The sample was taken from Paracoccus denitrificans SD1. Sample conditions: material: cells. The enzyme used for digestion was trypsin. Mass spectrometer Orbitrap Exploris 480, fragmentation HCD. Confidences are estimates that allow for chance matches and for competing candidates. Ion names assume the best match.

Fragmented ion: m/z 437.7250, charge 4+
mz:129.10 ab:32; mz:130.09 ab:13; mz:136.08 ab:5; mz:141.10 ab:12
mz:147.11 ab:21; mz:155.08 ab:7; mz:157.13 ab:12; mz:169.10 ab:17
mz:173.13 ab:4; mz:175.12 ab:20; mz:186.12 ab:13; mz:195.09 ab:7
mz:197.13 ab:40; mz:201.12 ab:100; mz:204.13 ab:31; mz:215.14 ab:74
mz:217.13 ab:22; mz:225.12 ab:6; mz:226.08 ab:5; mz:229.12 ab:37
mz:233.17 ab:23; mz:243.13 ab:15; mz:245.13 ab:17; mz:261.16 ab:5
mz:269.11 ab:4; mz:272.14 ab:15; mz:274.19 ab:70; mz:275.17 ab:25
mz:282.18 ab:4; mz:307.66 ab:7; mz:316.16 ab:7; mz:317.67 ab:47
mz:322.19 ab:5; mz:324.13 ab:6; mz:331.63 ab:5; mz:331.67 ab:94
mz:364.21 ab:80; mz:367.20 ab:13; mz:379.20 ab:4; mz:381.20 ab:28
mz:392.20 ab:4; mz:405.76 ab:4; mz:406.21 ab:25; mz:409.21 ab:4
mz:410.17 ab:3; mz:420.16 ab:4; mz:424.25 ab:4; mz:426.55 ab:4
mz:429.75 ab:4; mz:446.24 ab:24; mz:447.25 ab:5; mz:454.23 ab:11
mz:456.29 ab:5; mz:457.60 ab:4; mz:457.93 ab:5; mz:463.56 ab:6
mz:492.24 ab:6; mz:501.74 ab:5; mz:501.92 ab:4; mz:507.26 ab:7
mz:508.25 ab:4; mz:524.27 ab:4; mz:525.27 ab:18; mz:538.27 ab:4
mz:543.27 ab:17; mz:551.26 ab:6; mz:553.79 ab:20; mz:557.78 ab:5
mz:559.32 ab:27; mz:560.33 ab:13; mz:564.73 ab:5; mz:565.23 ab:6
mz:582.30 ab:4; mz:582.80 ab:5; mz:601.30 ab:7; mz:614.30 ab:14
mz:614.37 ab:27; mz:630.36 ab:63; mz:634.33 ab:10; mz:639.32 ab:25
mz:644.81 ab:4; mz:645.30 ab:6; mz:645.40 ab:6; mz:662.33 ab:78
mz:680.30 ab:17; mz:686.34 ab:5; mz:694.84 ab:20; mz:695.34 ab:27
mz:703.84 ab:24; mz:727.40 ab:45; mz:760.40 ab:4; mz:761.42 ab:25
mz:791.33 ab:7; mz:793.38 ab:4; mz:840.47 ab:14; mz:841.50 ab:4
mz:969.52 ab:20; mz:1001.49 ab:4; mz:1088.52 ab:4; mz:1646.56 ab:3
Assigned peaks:
ion	m/z
y1-H2O	129.10
y1-NH3	130.09
y1	147.11
y2-H2O	186.12
a2	201.12
y2	204.13
b2	229.12
y7^3	243.13
y5^2	272.14
y3	275.17
y6^2	307.66
internal IAH	322.19
internal GHE	324.13
y4	406.21
y12^3	426.55
y14^3	507.26
y5	543.27
y10^2	553.79
y11^2	582.30
y11^2 13C	582.80
y6	614.30
y12^2	639.32
y13-H2O^2	694.84
y13-NH3^2	695.34
y13^2	703.84
y7	727.40
y14^2	760.40
y8	840.47
y9	969.52
Peptide: VELENGHEIIAHMAGK
How sure: secure
Modifications: none; Calculated mass: 1746.8723 Da; Precursor mass error: -0.8 ppm; Share of listed intensity explained: 35%; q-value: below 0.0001; Order not shown by the fragments: V1-E2